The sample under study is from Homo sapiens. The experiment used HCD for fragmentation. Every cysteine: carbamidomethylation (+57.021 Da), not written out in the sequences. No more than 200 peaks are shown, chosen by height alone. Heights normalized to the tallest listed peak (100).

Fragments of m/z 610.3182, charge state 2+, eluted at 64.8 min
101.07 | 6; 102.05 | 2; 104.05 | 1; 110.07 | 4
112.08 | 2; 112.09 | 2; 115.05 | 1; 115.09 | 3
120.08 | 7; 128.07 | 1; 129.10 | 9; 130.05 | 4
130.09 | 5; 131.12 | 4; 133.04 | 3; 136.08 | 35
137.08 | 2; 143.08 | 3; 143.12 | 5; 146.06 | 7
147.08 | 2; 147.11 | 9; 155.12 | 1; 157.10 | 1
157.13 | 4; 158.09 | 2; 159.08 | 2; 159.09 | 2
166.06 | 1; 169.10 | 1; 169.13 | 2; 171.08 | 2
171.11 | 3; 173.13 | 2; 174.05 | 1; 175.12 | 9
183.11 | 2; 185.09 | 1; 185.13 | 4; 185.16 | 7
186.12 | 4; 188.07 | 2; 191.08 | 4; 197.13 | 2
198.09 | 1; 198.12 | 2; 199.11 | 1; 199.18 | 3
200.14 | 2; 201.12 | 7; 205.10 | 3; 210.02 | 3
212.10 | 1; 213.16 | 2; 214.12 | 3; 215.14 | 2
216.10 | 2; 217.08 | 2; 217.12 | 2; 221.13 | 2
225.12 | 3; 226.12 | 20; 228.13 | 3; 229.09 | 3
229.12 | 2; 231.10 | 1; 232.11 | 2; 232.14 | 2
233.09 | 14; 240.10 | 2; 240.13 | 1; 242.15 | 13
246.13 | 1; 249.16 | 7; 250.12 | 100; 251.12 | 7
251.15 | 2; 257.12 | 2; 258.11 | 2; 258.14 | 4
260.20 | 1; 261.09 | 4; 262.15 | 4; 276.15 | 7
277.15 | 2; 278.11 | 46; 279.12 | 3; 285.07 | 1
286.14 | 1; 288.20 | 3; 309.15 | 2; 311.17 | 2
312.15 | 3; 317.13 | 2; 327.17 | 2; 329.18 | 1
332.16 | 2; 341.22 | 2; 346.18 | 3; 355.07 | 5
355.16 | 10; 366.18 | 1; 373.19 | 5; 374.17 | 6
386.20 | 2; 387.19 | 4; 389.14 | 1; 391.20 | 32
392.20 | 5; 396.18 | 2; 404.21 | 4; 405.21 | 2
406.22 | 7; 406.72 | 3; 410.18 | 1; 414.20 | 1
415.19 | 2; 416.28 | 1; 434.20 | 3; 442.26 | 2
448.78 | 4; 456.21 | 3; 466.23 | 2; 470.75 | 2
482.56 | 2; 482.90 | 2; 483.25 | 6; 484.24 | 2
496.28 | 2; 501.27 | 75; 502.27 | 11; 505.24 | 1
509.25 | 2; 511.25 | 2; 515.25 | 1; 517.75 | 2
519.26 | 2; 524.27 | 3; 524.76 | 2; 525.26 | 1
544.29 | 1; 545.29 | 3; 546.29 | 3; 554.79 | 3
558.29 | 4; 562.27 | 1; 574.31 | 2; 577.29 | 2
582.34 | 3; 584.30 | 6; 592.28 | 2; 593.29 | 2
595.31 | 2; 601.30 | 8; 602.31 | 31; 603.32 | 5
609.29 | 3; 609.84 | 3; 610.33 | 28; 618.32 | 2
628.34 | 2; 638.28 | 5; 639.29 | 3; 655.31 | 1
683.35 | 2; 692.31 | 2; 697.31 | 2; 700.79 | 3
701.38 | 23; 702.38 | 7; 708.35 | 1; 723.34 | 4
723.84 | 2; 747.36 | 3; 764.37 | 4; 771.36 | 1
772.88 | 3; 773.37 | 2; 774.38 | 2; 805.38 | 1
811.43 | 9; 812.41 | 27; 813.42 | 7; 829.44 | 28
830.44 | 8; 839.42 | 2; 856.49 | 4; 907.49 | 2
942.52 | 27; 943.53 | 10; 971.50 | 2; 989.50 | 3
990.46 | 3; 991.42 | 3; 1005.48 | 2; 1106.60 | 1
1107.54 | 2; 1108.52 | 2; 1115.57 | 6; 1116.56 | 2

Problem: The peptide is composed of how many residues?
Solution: 10 amino acid residues.

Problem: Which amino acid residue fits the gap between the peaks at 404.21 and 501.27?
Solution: A difference of 97.06 is observed; it matches proline (P), residue mass 97.05.

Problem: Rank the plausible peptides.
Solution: NYIQVTPQEK
Reliability: high

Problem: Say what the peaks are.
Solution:
- 101.07: immonium Q
- 102.05: immonium E
- 129.10: y1-H2O
- 130.09: y1-NH3
- 136.08: immonium Y
- 137.08: immonium Y M+1
- 147.11: y1
- 171.11: TP-CO internal
- 173.13: VT-CO internal
- 183.11: VT-H2O internal
- 198.12: PQ-CO internal
- 199.11: TP internal
- 200.14: QV-CO internal
- 201.12: VT internal
- 226.12: PQ internal
- 228.13: QV internal
- 240.10: QE-H2O internal
- 242.15: IQ internal
- 249.16: YI-CO internal
- 250.12: a2
- 251.12: a2 M+1
- 258.11: QE internal
- 258.14: y2-H2O
- 261.09: b2-NH3
- 276.15: y2
- 277.15: YI internal
- 278.11: b2
- 279.12: b2 M+1
- 309.15: TPQ-H2O internal
- 311.17: QVT-H2O internal
- 327.17: TPQ internal
- 329.18: QVT internal
- 341.22: IQV internal
- 355.16: PQE internal
- 373.19: b3-H2O
- 374.17: b3-NH3
- 386.20: y3-H2O
- 387.19: y3-NH3
- 391.20: b3
- 392.20: b3 M+1
- 404.21: y3
- 405.21: YIQ internal
- 406.22: y7-H2O²⁺
- 406.72: y7-H2O²⁺ M+1
- 442.26: IQVT internal
- 456.21: TPQE internal
- 483.25: y4-H2O
- 484.24: y4-NH3
- 501.27: y4
- 502.27: y4 M+1
- 519.26: b4
- 544.29: y9-H2O²⁺
- 584.30: y5-H2O
- 601.30: b5-NH3
- 602.31: y5
- 603.32: y5 M+1
- 618.32: b5
- 701.38: y6
- 702.38: y6 M+1
- 811.43: y7-H2O
- 812.41: y7-NH3
- 813.42: y7-NH3 M+1
- 829.44: y7
- 830.44: y7 M+1
- 942.52: y8
- 943.53: y8 M+1

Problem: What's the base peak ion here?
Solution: Ion: a2. m/z: 250.12. Corresponds to the first 2 residues (NY), charge 1+, minus CO.

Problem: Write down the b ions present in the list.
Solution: b2, b3, b4 and b5.

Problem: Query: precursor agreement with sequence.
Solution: We calculate m/z 610.3195, so the error is -2.1 ppm.